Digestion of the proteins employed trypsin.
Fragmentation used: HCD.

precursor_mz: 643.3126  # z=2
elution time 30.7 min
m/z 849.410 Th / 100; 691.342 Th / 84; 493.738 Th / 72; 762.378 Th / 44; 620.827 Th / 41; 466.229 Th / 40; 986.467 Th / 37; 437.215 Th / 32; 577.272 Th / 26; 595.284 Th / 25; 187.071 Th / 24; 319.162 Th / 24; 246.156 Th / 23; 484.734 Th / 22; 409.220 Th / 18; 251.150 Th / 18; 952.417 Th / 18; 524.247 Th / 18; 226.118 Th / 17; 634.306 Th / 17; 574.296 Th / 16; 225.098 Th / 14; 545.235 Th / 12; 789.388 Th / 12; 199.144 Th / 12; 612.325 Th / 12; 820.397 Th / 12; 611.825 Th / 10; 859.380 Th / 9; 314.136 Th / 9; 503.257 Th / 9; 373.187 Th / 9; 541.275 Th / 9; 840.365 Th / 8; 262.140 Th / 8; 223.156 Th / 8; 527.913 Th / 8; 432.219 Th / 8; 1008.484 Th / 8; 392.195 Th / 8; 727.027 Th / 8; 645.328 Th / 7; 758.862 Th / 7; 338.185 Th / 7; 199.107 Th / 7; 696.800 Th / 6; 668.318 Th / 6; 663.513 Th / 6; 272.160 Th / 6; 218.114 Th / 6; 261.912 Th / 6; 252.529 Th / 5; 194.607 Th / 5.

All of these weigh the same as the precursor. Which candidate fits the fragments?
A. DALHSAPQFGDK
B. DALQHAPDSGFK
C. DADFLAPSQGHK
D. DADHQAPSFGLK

Which one? A, DALHSAPQFGDK.

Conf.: high, 99%
Annotated peaks:
ion	m/z
b2	187.07
internal LH-CO	223.16
internal HS	225.10
internal PQ	226.12
internal LH	251.15
y2	262.14
a3	272.16
y3	319.16
internal LHS	338.19
internal PQF	373.19
a4	409.22
b4	437.22
y4	466.23
y9-H2O 2+	484.73
y9 2+	493.74
b5	524.25
y10-H2O 2+	541.28
internal PQFGD	545.24
b6-H2O	577.27
b6	595.28
p-H2O 2+	634.31
y6	691.34
y7	762.38
b8	820.40
y8	849.41
y9	986.47